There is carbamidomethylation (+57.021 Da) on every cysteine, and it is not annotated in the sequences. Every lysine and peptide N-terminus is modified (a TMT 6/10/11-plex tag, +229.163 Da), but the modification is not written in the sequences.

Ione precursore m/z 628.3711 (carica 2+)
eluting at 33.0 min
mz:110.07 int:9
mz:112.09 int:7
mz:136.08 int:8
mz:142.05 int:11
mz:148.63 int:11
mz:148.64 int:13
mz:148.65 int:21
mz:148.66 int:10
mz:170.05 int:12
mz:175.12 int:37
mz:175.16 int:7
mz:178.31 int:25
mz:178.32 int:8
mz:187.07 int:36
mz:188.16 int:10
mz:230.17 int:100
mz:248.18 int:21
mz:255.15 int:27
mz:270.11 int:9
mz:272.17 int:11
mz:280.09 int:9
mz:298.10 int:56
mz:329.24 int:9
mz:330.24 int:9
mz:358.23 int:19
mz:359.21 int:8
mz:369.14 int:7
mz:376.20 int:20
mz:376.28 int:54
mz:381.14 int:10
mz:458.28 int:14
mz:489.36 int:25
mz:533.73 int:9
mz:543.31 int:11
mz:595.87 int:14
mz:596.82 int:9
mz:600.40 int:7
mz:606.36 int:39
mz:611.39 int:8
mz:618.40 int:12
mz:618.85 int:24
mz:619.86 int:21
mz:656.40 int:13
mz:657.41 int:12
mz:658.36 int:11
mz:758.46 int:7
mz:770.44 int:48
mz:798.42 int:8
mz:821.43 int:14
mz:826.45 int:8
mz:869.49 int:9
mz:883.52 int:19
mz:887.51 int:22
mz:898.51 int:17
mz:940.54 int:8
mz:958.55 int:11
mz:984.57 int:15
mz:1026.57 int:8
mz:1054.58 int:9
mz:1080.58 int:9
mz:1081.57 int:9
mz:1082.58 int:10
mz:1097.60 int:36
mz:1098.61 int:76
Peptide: QQGLNITPR, probability 0.99
Mods: only the fixed ones; Error: +2.3 ppm; Explained intensity: 30%; Backbone bonds with an ion: 7 of 8; Order not shown by the fragments: Q2-G3
Assigned peaks: intact tag 230.17 | b5 770.44 | y1 175.12 | y2-NH3 255.15 | p-NH3^2 619.86 | b6 883.52 | b1 358.23 | y8 898.51 | b7 984.57 | b4 656.40 | y2 272.17 | b3 543.31 | a1 330.24 | immonium R-NH3 112.09

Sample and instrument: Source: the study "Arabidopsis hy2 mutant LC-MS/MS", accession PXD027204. The biological material was derived from Arabidopsis thaliana. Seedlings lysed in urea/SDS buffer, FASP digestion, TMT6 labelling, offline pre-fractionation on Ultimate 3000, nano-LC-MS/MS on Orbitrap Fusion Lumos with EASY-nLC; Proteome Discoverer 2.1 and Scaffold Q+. Recorded for this sample: strain: Col-4; material: seedlings; genotype: wild type; medium: half-strength Murashige and Skoog, 1% sucrose, agar; fraction: 5. Proteins were subjected to digestion with trypsin. MS/MS on Orbitrap Fusion Lumos, fragmentation by HCD.